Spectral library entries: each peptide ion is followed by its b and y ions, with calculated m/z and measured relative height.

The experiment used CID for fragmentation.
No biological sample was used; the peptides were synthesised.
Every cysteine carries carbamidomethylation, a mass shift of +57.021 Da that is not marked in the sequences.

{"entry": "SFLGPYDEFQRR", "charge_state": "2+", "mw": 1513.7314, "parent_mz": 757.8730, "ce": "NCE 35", "m_z": [1340.627,1167.554,1110.533,1056.467,1013.480,909.399,850.417,780.356,735.390,714.357,670.817,665.329,640.823,606.347,584.281,555.770,507.244,502.266,459.279,425.712,405.213,348.192,331.220,235.108], "y": [17,5,3,1,2,2,5,12,100,15,1,3,45,18,51,12,2,2,2,3,5,3,3,7], "label": ["b11","y9","y8","b9","y7","b8","y6","b7","y5","y11^2","b11^2","b6","y10^2","y4","y9^2","y8^2","y7^2","b5","y3","y6^2","b4","b3","y2","b2"]}

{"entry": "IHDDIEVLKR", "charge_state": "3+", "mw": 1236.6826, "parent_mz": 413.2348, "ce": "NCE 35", "m_z": [822.399,723.331,644.409,594.288,562.807,532.293,515.366,494.277,481.204,436.764,416.298,379.250,366.177,362.169,322.708,303.214,258.187,251.150,208.653,183.592,175.119], "y": [4,11,6,7,41,4,20,100,19,11,2,39,6,4,6,11,20,37,2,2,13], "label": ["b7","b6","y5","b5","y9^2","b9^2","y4","y8^2","b4","y7^2","y3","y6^2","b3","b6^2","y5^2","y2","y4^2","b2","y3^2","b3^2","y1"]}

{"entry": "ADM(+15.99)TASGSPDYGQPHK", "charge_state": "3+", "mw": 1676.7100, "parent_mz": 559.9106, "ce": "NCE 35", "m_z": [949.357,941.448,844.395,803.844,766.310,746.330,737.277,729.368,672.813,650.245,622.289,593.224,586.770,566.305,543.254,514.743,509.283,506.192,471.227,435.154,381.224,365.188,334.107,187.071], "y": [3,11,3,3,5,35,20,9,100,2,92,6,80,6,39,14,3,26,36,11,11,17,12,3], "label": ["b10","y8","y7","y15^2","b15^2","y14^2","b8","y6","y13^2","b7","y12^2","b6","y11^2","y5","y10^2","y9^2","y4","b5","y8^2","b4","y3","y6^2","b3","b2"]}

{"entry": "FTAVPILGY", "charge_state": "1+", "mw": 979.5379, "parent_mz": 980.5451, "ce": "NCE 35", "m_z": [799.471,742.450,732.429,661.392,629.366,562.324,516.282,419.229,352.187], "y": [16,31,2,6,11,100,2,3,5], "label": ["b8","b7","y7","y6","b6","y5","b5","b4","y3"]}

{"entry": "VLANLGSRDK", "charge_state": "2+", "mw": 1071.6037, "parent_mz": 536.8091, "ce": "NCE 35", "m_z": [973.543,926.505,860.458,811.478,789.421,675.378,562.294,511.324,505.273,487.275,463.756,430.733,418.241,398.240,395.214,338.193,284.197,281.651,262.140,213.160], "y": [3,17,70,16,38,33,100,13,13,52,1,88,4,11,15,5,7,2,10,26], "label": ["y9","b9","y8","b8","y7","y6","y5","b5","y4","y9^2","b9^2","y8^2","y3","b4","y7^2","y6^2","b3","y5^2","y2","b2"]}

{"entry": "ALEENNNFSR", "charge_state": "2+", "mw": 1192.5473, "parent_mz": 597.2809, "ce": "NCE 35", "m_z": [1019.443,1009.433,932.411,880.391,785.342,751.348,671.299,637.305,561.762,557.257,523.262,505.220,443.214,440.699,409.219,376.178,314.171,262.151,185.128,175.119], "y": [6,78,13,90,10,75,8,37,13,14,37,100,19,1,43,4,16,43,19,4], "label": ["b9","y8","b8","y7","b7","y6","b6","y5","y9^2","b5","y4","y8^2","b4","y7^2","y3","y6^2","b3","y2","b2","y1"]}